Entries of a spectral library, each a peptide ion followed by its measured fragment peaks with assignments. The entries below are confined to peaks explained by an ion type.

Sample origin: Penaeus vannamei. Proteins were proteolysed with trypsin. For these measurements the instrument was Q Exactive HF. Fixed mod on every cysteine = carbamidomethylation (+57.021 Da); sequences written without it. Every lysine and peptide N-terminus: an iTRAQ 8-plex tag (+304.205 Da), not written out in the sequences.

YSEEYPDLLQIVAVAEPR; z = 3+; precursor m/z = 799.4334
101.071 33% [immonium Q]
136.075 92% [immonium Y]
175.119 37% [y1]
272.171 100% [y2]
326.170 42% [int(PDL)]
468.273 38% [b1]
472.254 30% [y4]
571.315 38% [y5]
642.356 51% [y6]
741.424 71% [y7]
813.388 46% [b4]
854.513 42% [y8]
976.454 81% [b5]
982.573 28% [y9]
1188.530 64% [b7]
1301.617 37% [b8]
How sure: probable

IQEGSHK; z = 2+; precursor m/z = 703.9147
110.071 44% [immonium H]
305.210 87% [cleaved tag]
418.293 98% [b1]
451.316 100% [y1]
546.349 30% [b2]
588.370 44% [y2]
675.395 62% [b3]
732.425 63% [b4]
843.443 23% [y5-H2O]
972.493 27% [y6-NH3]
How sure: secure